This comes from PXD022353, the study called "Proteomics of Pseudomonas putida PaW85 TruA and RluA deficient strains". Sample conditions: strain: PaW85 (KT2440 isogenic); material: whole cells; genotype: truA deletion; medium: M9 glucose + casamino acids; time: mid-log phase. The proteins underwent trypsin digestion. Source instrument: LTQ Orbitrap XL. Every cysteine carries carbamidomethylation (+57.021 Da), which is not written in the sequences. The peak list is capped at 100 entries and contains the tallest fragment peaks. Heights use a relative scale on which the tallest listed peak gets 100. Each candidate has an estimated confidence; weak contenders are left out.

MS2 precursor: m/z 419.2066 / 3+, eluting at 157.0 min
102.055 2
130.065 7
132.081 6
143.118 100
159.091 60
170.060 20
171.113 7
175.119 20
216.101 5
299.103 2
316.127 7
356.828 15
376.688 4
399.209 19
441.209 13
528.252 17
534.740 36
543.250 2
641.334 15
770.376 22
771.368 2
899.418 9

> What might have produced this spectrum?
GLWEELESHR
ID confidence: 99%

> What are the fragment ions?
{"102.055": "imm(E)", "143.118": "a2", "159.091": "imm(W)", "171.113": "b2", "175.119": "y1", "316.127": "internal WE", "376.688": "y6-H2O²⁺", "399.209": "y3", "441.209": "y7-H2O²⁺", "528.252": "y4", "534.740": "y8-NH3²⁺", "543.250": "y8²⁺", "641.334": "y5", "770.376": "y6", "899.418": "y7"}

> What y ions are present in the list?
y1, y3, y4, y5, y6, y7 and y8.

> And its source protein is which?
Uncharacterized protein (PP_3704, Q88GL7), residues 14 to 23.

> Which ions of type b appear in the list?
b2.